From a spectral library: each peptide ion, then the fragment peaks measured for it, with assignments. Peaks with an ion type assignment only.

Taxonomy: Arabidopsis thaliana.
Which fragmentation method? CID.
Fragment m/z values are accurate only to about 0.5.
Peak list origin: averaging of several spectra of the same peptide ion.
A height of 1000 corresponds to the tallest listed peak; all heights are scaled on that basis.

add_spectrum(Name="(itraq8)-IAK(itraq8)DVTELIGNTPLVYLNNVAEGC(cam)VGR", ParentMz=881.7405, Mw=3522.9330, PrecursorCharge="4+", mz=np.array([926.55, 748.35, 796.67, 1087.47, 548.29, 932.71, 1168.95, 749.37, 677.40, 847.28, 961.54, 549.21, 848.23]), intensity=np.array([1000, 209, 186, 183, 144, 133, 107, 68, 68, 63, 36, 30, 29]), annotation=["b20^3", "y7", "b9^2", "b15^2", "y5", "b12^2", "b16^2", "y7 M+1", "y6", "y8", "y9", "y5 M+1", "y8 M+1"])
Probability: 0.99